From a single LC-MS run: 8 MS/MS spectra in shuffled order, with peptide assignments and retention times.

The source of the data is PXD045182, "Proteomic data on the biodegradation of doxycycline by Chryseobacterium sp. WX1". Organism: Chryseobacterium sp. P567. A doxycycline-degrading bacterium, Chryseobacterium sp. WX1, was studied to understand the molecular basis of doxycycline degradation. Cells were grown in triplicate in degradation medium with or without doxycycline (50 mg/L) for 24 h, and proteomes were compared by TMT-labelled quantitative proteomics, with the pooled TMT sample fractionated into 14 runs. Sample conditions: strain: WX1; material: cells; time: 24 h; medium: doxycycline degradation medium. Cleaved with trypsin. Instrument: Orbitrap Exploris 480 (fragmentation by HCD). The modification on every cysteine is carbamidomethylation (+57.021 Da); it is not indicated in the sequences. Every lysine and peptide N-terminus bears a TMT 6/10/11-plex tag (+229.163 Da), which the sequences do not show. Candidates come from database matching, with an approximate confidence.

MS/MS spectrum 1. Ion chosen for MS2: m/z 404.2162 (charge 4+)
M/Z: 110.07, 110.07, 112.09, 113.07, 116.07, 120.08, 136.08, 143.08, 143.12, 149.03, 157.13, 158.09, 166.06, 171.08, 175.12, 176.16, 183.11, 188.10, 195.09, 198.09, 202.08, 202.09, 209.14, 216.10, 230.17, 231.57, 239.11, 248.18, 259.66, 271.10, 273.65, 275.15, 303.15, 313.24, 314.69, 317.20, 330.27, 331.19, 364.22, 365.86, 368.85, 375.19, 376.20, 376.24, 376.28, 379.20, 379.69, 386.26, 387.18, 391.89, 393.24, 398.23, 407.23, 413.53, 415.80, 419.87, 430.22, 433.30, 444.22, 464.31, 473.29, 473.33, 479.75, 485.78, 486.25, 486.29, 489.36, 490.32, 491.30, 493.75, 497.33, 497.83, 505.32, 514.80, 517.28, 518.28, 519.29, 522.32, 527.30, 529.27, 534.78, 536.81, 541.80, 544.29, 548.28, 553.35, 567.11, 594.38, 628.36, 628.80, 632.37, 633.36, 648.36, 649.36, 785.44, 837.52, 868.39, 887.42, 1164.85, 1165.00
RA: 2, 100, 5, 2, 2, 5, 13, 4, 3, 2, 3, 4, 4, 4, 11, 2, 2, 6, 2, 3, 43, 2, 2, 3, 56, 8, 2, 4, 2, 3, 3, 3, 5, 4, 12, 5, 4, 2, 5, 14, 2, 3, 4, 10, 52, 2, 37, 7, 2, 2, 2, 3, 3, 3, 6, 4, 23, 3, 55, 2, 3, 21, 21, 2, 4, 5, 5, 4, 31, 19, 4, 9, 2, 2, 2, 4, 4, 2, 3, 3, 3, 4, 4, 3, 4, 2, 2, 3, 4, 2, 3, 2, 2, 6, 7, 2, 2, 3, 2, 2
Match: CRPDEVHDK [secure, 99%]
Assigned peaks: 110.07 (imm H) | 112.09 (imm R-NH3) | 230.17 (intact tag) | 273.65 (b2++) | 314.69 (y3++) | 364.22 (y4++) | 375.19 (b7+++) | 376.28 (y1) | 379.69 (b4++) | 413.53 (b8+++) | 444.22 (b5++) | 473.29 (y2-H2O) | 491.30 (y2) | 493.75 (b6++) | 529.27 (b2-NH3) | 534.78 (y7++) | 628.36 (y3) | 887.42 (b5)
Retention time: 12.7 min

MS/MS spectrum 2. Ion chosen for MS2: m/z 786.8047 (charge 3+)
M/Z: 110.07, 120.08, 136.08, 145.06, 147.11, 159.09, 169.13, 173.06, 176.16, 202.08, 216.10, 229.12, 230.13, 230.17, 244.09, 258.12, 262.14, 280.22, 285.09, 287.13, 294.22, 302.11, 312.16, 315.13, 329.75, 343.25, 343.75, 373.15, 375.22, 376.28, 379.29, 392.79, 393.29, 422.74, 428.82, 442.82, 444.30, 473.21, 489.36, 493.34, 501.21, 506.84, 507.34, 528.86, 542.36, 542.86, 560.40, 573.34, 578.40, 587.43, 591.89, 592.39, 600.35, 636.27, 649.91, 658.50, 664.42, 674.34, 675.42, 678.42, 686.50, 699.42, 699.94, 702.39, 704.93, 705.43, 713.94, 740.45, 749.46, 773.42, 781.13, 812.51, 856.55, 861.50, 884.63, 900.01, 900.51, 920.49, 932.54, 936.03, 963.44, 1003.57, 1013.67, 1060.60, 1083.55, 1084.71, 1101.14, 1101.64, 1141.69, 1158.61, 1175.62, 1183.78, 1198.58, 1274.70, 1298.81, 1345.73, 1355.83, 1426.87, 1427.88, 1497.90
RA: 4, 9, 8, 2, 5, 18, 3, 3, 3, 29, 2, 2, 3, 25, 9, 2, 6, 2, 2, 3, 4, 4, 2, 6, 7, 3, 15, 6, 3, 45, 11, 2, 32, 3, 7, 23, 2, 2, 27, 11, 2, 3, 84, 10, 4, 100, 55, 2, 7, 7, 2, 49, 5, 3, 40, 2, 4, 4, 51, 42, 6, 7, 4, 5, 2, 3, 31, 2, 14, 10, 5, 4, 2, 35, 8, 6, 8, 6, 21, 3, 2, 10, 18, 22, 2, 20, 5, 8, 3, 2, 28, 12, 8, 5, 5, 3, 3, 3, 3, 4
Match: KVVVEAVN(deam)GAAWDALK [secure, 99%]
Assigned peaks: 145.06 (N(deam)G-CO internal) | 159.09 (imm W) | 173.06 (N(deam)G internal) | 229.12 (VE internal) | 230.13 (AW-CO internal) | 230.17 (intact tag) | 244.09 (N(deam)GA internal) | 258.12 (AW internal) | 294.22 (b1++) | 302.11 (WD internal) | 315.13 (N(deam)GAA internal) | 343.75 (b2++) | 373.15 (AWD internal) | 376.28 (y1) | 393.29 (b3++) | 422.74 (y5-NH3++) | 442.82 (b4++) | 489.36 (y2) | 507.34 (b5++) | 542.86 (b6++) | 560.40 (y3) | 587.43 (b1) | 592.39 (b7++) | 649.91 (b8++) | 658.50 (a2) | 675.42 (y4) | 678.42 (b9++) | 686.50 (b2) | 704.93 (b10-H2O++) | 705.43 (b10-H2O++ M+1) | 713.94 (b10++) | 740.45 (b11-H2O++) | 749.46 (b11++) | 781.13 (precursor-NH3+++) | 861.50 (y5) | 884.63 (b4) | 900.01 (b13++) | 900.51 (b13++ M+1) | 932.54 (y6) | 1003.57 (y7) | 1013.67 (b5) | 1060.60 (y8) | 1084.71 (b6) | 1175.62 (y9) | 1183.78 (b7) | 1274.70 (y10) | 1298.81 (b8) | 1345.73 (y11) | 1355.83 (b9) | 1426.87 (b10) | 1427.88 (b10 M+1) | 1497.90 (b11)
Retention time: 37.6 min

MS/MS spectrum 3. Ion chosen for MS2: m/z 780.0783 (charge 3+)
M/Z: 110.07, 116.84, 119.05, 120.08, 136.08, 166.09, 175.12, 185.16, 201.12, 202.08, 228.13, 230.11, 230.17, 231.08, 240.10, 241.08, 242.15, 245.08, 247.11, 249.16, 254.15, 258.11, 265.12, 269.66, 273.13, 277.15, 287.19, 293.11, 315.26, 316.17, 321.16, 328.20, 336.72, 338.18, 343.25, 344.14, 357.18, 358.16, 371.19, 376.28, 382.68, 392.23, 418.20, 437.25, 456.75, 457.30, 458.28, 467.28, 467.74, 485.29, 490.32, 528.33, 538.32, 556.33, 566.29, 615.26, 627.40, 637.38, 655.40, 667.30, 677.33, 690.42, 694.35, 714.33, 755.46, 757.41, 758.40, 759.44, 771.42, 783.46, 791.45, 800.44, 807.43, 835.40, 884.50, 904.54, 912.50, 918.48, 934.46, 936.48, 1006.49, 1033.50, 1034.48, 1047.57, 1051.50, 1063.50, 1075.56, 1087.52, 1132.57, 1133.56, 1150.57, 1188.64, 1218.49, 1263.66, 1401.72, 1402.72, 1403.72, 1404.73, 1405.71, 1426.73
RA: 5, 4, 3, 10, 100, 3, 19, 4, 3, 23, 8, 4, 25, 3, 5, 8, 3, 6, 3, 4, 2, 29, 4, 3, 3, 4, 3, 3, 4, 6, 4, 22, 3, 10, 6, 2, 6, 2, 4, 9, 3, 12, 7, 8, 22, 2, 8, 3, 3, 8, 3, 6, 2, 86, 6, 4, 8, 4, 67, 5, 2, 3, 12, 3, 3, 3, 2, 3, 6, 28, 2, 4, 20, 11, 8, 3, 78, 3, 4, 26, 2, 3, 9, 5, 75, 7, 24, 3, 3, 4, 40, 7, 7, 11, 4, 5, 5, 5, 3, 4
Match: GPTAVQEYLVN(deam)EIQEVYR [secure, 99%]
Assigned peaks: 136.08 (imm Y) | 175.12 (y1) | 228.13 (VQ internal) | 230.11 (QE-CO internal) | 230.17 (intact tag) | 240.10 (QE-H2O internal) | 242.15 (IQ internal) | 245.08 (N(deam)E internal) | 249.16 (YL-CO internal) | 258.11 (QE internal) | 265.12 (EY-CO internal) | 277.15 (YL internal) | 287.19 (b1) | 293.11 (EY internal) | 321.16 (y2-NH3) | 338.18 (y2) | 344.14 (VN(deam)E internal) | 357.18 (VQE internal) | 358.16 (N(deam)EI internal) | 371.19 (EIQ internal) | 437.25 (y3) | 457.30 (a3) | 467.28 (b3-H2O) | 485.29 (b3) | 528.33 (a4) | 538.32 (b4-H2O) | 556.33 (b4) | 566.29 (y4) | 627.40 (a5) | 637.38 (b5-H2O) | 655.40 (b5) | 677.33 (y5-NH3) | 694.35 (y5) | 755.46 (a6) | 783.46 (b6) | 807.43 (y6) | 884.50 (a7) | 912.50 (b7) | 936.48 (y7) | 1033.50 (y8-H2O) | 1034.48 (y8-NH3) | 1047.57 (a8) | 1051.50 (y8) | 1075.56 (b8) | 1132.57 (y9-H2O) | 1150.57 (y9) | 1188.64 (b9) | 1263.66 (y10) | 1426.73 (y11)
Retention time: 37.0 min

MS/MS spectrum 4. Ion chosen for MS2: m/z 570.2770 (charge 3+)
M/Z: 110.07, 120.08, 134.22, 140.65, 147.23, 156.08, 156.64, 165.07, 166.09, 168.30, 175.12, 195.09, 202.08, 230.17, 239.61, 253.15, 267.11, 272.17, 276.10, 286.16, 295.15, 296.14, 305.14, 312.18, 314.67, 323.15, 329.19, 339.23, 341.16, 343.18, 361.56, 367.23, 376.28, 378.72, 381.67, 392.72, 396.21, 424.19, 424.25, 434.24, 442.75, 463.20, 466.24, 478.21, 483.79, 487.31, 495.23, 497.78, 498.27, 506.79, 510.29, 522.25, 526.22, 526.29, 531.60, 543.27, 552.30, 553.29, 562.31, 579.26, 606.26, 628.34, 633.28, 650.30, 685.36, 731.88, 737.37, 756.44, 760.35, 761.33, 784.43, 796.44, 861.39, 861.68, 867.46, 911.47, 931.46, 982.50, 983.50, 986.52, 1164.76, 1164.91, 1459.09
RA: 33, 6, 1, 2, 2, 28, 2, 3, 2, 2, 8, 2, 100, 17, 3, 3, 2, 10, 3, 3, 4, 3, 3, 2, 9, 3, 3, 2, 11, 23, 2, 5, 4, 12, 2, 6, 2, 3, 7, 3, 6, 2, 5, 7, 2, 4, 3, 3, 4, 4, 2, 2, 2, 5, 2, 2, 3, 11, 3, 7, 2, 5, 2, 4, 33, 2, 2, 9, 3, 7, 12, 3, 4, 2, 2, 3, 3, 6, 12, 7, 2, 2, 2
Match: HGFGGVM(ox)QATHGQH [secure, 99%]
Assigned peaks: 110.07 (imm H) | 120.08 (imm F) | 156.08 (y1) | 195.09 (HG internal) | 230.17 (intact tag) | 239.61 (y4++) | 267.11 (y2-NH3) | 276.10 (M(ox)Q internal) | 286.16 (b3++) | 296.14 (THG internal) | 314.67 (b4++) | 323.15 (y3-H2O) | 339.23 (a1) | 341.16 (y3) | 343.18 (b5++) | 367.23 (b1) | 392.72 (b6++) | 424.19 (THGQ internal) | 424.25 (b2) | 463.20 (y8++) | 466.24 (b7++) | 478.21 (y4) | 579.26 (y5) | 628.34 (b4) | 650.30 (y6) | 685.36 (b5) | 756.44 (a6) | 760.35 (y7-H2O) | 761.33 (y7-NH3) | 784.43 (b6) | 867.46 (b7-CH4SO) | 931.46 (b7)
Retention time: 14.3 min

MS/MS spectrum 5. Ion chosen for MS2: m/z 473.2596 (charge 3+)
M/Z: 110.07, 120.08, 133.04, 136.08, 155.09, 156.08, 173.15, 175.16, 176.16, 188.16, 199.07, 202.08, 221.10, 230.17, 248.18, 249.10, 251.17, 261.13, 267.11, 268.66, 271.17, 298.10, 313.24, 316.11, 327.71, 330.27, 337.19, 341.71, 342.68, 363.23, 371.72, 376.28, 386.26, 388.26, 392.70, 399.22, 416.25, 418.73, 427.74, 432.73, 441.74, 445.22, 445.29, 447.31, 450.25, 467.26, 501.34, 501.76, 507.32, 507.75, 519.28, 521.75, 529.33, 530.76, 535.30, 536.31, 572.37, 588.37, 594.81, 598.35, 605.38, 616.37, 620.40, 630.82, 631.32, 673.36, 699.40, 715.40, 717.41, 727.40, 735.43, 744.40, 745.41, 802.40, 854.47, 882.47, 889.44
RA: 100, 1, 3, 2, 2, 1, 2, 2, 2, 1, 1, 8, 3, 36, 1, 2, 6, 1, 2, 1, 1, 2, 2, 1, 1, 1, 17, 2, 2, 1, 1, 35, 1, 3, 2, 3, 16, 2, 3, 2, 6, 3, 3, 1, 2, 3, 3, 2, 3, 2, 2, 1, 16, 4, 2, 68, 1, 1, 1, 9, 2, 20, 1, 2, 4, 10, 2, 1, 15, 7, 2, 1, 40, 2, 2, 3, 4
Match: WISEHCK [secure, 99%]
Assigned peaks: 110.07 (imm H) | 133.04 (imm C(cam)) | 230.17 (intact tag) | 249.10 (EH-H2O internal) | 267.11 (EH internal) | 268.66 (y2++) | 298.10 (HC internal) | 337.19 (y3++) | 376.28 (y1) | 388.26 (a1) | 392.70 (y4-H2O++) | 416.25 (b1) | 432.73 (b5-H2O++) | 441.74 (b5++) | 445.22 (y5++) | 467.26 (precursor-H2O+++) | 501.34 (a2) | 501.76 (y6++) | 519.28 (y2-NH3) | 521.75 (b6++) | 529.33 (b2) | 536.31 (y2) | 588.37 (a3) | 598.35 (b3-H2O) | 616.37 (b3) | 673.36 (y3) | 717.41 (a4) | 727.40 (b4-H2O) | 745.41 (b4) | 802.40 (y4) | 854.47 (a5) | 882.47 (b5) | 889.44 (y5)
Retention time: 22.4 min

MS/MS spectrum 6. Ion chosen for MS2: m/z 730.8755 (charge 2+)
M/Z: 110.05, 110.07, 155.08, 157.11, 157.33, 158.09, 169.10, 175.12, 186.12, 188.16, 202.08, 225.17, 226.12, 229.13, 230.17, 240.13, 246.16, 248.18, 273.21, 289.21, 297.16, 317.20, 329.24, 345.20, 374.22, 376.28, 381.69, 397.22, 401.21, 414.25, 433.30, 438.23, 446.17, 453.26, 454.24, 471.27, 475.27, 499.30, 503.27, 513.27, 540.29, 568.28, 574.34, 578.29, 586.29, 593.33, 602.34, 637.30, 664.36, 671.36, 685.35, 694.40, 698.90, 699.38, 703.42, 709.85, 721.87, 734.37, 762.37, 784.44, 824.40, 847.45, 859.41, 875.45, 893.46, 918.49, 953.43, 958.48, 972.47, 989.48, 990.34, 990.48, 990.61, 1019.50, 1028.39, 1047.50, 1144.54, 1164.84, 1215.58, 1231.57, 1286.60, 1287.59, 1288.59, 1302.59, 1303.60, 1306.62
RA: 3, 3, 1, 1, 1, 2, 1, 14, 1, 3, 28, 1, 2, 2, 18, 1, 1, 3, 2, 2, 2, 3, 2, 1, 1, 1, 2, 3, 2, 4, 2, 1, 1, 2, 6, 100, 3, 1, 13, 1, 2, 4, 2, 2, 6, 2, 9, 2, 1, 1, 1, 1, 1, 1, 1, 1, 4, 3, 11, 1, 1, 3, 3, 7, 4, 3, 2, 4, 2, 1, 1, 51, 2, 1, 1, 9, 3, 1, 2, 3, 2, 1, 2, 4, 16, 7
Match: SGEVCLN(deam)GPAAR [probable, 90%]
Assigned peaks: 155.08 (GP internal) | 157.11 (y1-H2O) | 158.09 (y1-NH3) | 169.10 (PA internal) | 175.12 (y1) | 226.12 (GPA internal) | 229.13 (y2-NH3) | 230.17 (intact tag) | 240.13 (PAA internal) | 246.16 (y2) | 289.21 (a1) | 297.16 (GPAA internal) | 317.20 (b1) | 374.22 (b2) | 397.22 (y4-NH3) | 414.25 (y4) | 446.17 (GEVC internal) | 454.24 (y5-NH3) | 471.27 (y5) | 475.27 (a3) | 503.27 (b3) | 574.34 (a4) | 586.29 (y6) | 602.34 (b4) | 699.38 (y7) | 721.87 (precursor-H2O++) | 734.37 (a5) | 762.37 (b5) | 847.45 (a6) | 859.41 (y8) | 875.45 (b6) | 958.48 (y9) | 972.47 (b7-H2O) | 990.48 (b7) | 1019.50 (a8) | 1047.50 (b8) | 1144.54 (b9) | 1215.58 (b10)
Retention time: 20.6 min

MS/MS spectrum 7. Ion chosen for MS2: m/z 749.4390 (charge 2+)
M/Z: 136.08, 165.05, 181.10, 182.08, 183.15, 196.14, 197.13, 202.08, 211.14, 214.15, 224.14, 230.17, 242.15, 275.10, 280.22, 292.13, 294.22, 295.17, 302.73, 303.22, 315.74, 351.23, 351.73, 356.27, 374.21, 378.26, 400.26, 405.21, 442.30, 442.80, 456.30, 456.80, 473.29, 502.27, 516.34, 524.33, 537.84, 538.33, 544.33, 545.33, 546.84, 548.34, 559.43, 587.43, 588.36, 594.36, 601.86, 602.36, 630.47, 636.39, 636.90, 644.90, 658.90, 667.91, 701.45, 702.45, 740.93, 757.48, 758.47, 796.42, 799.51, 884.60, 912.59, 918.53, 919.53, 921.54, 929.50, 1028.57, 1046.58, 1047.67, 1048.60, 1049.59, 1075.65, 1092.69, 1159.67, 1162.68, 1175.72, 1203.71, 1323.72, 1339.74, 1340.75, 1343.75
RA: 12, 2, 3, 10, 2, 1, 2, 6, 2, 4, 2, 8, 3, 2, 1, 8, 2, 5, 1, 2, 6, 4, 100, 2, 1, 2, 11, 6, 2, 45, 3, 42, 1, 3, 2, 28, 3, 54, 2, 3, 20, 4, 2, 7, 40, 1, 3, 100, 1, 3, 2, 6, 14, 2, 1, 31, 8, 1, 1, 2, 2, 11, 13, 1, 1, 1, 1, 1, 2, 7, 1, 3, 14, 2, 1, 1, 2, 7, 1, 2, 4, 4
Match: KDPIYQLY [secure, 99%]
Assigned peaks: 136.08 (imm Y) | 182.08 (y1) | 183.15 (PI-CO internal) | 211.14 (PI internal) | 214.15 (QL-CO internal) | 230.17 (intact tag) | 242.15 (QL internal) | 292.13 (YQ internal) | 295.17 (y2) | 374.21 (PIY internal) | 405.21 (y3-H2O) | 456.80 (b4++) | 502.27 (PIYQ internal) | 538.33 (b5++) | 559.43 (a1) | 587.43 (b1) | 602.36 (b6++) | 658.90 (b7++) | 702.45 (b2) | 740.93 (precursor-NH3++) | 796.42 (y6) | 799.51 (b3) | 884.60 (a4) | 912.59 (b4) | 1075.65 (b5) | 1175.72 (a6) | 1203.71 (b6)
Retention time: 34.2 min

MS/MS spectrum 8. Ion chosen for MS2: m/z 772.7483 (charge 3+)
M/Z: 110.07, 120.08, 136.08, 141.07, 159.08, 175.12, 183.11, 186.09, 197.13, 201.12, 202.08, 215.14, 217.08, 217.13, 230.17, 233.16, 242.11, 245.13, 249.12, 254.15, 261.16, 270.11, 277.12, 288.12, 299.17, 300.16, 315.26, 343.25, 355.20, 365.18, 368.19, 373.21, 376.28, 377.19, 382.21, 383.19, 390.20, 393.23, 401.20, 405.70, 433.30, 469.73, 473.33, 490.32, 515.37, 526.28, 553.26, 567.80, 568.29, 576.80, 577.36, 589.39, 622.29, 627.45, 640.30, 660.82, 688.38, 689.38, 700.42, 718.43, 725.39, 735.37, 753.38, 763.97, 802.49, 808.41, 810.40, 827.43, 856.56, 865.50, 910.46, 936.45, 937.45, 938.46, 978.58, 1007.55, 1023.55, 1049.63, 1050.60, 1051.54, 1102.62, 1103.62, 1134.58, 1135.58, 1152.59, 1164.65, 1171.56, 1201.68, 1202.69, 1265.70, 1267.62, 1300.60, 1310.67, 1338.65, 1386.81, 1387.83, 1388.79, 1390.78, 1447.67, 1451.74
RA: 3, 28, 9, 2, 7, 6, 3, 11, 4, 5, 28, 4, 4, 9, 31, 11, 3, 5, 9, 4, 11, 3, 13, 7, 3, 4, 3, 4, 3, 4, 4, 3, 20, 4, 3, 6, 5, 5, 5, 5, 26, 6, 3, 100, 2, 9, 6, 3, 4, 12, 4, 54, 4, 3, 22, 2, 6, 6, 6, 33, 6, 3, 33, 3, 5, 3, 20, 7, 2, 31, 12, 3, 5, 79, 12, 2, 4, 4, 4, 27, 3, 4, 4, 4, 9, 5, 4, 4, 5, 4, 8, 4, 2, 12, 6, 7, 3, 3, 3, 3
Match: YCSLGQITN(deam)ALFEVGGK [secure, 98%]
Assigned peaks: 120.08 (imm F) | 136.08 (imm Y) | 183.11 (SL-H2O internal) | 186.09 (GQ internal) | 197.13 (IT-H2O internal) | 201.12 (SL internal) | 215.14 (IT internal) | 217.08 (TN(deam) internal) | 230.17 (intact tag) | 233.16 (LF-CO internal) | 249.12 (FE-CO internal) | 261.16 (LF internal) | 270.11 (TN(deam)A-H2O internal) | 277.12 (FE internal) | 288.12 (TN(deam)A internal) | 299.17 (LGQ internal) | 300.16 (N(deam)AL internal) | 376.28 (y1) | 390.20 (LFE internal) | 393.23 (b1) | 401.20 (ITN(deam)A internal) | 433.30 (y2) | 490.32 (y3) | 553.26 (b2) | 589.39 (y4) | 622.29 (b3-H2O) | 640.30 (b3) | 700.42 (y5-H2O) | 718.43 (y5) | 725.39 (a4) | 735.37 (b4-H2O) | 753.38 (b4) | 810.40 (b5) | 865.50 (y6) | 910.46 (a6) | 938.46 (b6) | 978.58 (y7) | 1023.55 (a7) | 1049.63 (y8) | 1051.54 (b7) | 1134.58 (b8-H2O) | 1135.58 (b8-H2O M+1) | 1152.59 (b8) | 1164.65 (y9) | 1265.70 (y10) | 1267.62 (b9) | 1310.67 (a10) | 1338.65 (b10) | 1451.74 (b11)
Retention time: 40.4 min